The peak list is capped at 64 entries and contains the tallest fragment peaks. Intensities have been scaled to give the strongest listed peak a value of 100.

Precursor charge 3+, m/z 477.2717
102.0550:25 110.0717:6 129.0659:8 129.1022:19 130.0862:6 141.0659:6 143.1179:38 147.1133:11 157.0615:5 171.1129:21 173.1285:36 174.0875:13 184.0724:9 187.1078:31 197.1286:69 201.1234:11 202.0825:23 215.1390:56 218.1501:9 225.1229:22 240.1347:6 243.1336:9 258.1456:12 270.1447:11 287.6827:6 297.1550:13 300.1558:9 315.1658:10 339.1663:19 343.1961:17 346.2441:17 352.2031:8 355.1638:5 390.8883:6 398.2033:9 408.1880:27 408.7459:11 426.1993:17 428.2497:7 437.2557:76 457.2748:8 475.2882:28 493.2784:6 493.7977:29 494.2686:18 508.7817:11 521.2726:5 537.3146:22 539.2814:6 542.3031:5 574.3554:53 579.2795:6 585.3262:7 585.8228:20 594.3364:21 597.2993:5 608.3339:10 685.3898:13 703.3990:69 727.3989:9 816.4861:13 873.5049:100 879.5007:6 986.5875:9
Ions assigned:
m/z 147.1133: y1
m/z 218.1501: y2
m/z 346.2441: y3
m/z 475.2882: y4
m/z 574.3554: y5
m/z 287.6827: y5(2+)
m/z 703.3990: y6
m/z 352.2031: y6(2+)
m/z 816.4861: y7
m/z 408.7459: y7(2+)
m/z 873.5049: y8
m/z 437.2557: y8(2+)
m/z 986.5875: y9
m/z 493.7977: y9(2+)
m/z 537.3146: y10(2+)
m/z 594.3364: y11(2+)
m/z 243.1336: b2
m/z 727.3989: b7
m/z 129.1022: y1-H2O
m/z 130.0862: y1-NH3
m/z 201.1234: y2-NH3
m/z 457.2748: y4-H2O
m/z 685.3898: y6-H2O
m/z 343.1961: y6-H2O(2+)
m/z 428.2497: y8-H2O(2+)
m/z 585.3262: y11-H2O(2+)
m/z 585.8228: y11-NH3(2+)
m/z 225.1229: b2-H2O
m/z 339.1663: b3-H2O
m/z 426.1993: b4-H2O
m/z 539.2814: b5-H2O
m/z 102.0550: a1
m/z 215.1390: a2
m/z 143.1179: int IG-CO
m/z 171.1129: int IG
m/z 174.0875: int NS-CO
m/z 184.0724: int NS-H2O
m/z 202.0825: int NS
m/z 240.1347: int EK-H2O
m/z 258.1456: int EK
m/z 297.1550: int LNS-H2O
m/z 300.1558: int GLE
m/z 315.1658: int LNS
Peptide: ELNSIGLEVEKAK
Estimated confidence: very high, 99%
Modified residues: none
Chemical formula: C62H108N16O22
Calculated monoisotopic mass: 1428.7824 Da
Mass error: +7.6 ppm
Explained intensity: 76%
Cleavages seen: 11 of 12
Protein match: Ferritin Dps family protein (Celly_2509, F0RI45)
Position in protein: 2-14
Taxon: Cellulophaga lytica
Residues the ladder does not order: E1-L2

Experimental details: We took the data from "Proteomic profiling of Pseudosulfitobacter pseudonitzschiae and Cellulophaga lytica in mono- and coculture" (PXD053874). Species listed for the study: Cellulophaga lytica and Pseudosulfitobacter pseudonitzschiae. Experimental condition: material: cells from agar colonies; medium: RMAR agar (1.2% agar). For digestion, trypsin was used. Tandem mass spectra were obtained on Orbitrap Exploris 480 by means of HCD fragmentation.